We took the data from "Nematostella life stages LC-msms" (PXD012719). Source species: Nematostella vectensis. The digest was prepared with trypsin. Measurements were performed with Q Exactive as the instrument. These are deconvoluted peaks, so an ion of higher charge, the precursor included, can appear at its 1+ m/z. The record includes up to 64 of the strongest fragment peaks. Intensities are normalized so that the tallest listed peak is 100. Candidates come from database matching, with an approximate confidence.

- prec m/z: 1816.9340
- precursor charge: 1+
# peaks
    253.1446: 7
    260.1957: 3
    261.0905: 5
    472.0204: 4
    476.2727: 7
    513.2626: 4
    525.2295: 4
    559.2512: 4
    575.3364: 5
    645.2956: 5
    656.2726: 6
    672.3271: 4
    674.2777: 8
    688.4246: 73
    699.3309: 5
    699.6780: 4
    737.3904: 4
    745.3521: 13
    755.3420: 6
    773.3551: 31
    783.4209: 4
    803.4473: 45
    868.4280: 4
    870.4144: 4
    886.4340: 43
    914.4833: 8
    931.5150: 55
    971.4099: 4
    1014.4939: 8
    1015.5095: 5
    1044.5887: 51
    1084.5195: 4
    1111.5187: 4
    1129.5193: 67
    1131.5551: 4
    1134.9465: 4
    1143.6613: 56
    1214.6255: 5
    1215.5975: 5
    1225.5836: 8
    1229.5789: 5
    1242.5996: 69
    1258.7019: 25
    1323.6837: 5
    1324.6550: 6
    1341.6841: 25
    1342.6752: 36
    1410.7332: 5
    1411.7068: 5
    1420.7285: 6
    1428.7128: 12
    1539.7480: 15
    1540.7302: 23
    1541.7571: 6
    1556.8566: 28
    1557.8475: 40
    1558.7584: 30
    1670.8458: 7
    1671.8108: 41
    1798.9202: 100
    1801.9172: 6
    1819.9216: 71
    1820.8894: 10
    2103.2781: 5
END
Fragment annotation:
260.1957  y2
476.2727  y4
575.3364  y5
688.4246  y6
803.4473  y7
931.5150  y8
1044.5887  y9
1143.6613  y10
1258.7019  y11
1556.8566  y14
261.0905  b2
559.2512  b5
674.2777  b6
773.3551  b7
886.4340  b8
1014.4939  b9
1129.5193  b10
1242.5996  b11
1341.6841  b12
1428.7128  b13
1670.8458  b15
914.4833  y8-17
868.4280  b8-18
1111.5187  b10-18
1225.5836  b11-17
1323.6837  b12-18
1324.6550  b12-17
1539.7480  b14-18
1540.7302  b14-17
745.3521  a7
1798.9202  precursor-18
1557.8475  y14 isotope
ID: MEGLQDVIQDIVSEIK
Assignment confidence: secure
Modified residues: none
Precursor mass error: -1.2 ppm
Source protein: Vitellogenin (NEMVEDRAFT_v1g205229, A7S177)
Residues: 768-783
Precursor neutral mass: 1815.927 Da
Residues whose order the peaks leave open: M1-E2, G3-Q5